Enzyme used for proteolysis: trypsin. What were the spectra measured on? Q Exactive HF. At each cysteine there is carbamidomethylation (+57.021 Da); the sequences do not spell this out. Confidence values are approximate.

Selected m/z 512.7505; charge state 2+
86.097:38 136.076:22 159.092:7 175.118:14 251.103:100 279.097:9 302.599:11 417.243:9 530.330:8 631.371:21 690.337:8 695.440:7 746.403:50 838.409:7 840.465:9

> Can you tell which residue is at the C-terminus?
Arginine [R].

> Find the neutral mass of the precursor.
M = (m/z − 1.00728) × 2 = 1023.486 Da.

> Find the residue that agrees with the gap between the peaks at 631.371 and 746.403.
The spacing comes out at 115.032. That corresponds to aspartate (D), residue mass 115.027.

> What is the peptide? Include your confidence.
DYDTIIER
Estimated confidence: 0.99

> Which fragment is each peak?
* 86.097 = imm. L/I
* 136.076 = imm. Y
* 175.118 = y1
* 251.103 = a2
* 279.097 = b2
* 417.243 = y3
* 530.330 = y4
* 631.371 = y5
* 746.403 = y6

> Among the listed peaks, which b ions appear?
b2.

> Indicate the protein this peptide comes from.
Elongation factor G (fusA, A0A4Y4B0X9, Microbacterium maritypicum), residues 302 to 309.

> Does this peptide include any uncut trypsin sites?
No site was missed.

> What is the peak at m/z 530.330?
The annotation at m/z 530.330 is y4, which stands for the last 4 residues (IIER), charge 1+.